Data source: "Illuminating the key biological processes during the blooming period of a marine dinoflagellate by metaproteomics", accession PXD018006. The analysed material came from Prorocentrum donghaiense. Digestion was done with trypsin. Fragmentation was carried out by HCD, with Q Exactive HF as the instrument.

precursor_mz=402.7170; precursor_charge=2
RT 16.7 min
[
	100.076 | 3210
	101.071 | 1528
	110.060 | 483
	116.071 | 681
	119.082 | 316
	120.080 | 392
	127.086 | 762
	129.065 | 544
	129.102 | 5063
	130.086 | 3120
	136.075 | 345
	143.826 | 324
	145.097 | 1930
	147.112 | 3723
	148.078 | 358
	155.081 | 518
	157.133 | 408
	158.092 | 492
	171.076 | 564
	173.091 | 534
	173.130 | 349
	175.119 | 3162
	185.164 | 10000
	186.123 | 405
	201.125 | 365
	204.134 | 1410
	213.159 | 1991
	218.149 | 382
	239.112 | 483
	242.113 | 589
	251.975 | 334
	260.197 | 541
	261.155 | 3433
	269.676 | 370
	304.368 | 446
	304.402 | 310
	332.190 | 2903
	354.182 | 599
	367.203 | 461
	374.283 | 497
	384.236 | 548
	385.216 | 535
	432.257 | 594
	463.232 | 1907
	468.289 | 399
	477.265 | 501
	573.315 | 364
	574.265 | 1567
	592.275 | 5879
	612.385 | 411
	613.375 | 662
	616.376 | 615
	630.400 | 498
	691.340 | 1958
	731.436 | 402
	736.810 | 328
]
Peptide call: LVEMAGGK
Est. probability: 0.99
Runners-up: -
Modified residues: none; Chemical formula: C34H61N9O11S; Intensity explained: 64%; Bond coverage: 7 of 7; Measured neutral mass: 803.419 Da; Order not fixed by the main ion series: none
Interpreted peaks: 147.112 is y1, 204.134 is y2, 261.155 is y3, 332.190 is y4, 463.232 is y5, 592.275 is y6, 691.340 is y7, 213.159 is b2, 129.102 is y1-H2O, 130.086 is y1-NH3, 186.123 is y2-H2O, 574.265 is y6-H2O, 185.164 is a2, 101.071 is internal-AG-CO, 129.065 is internal-AG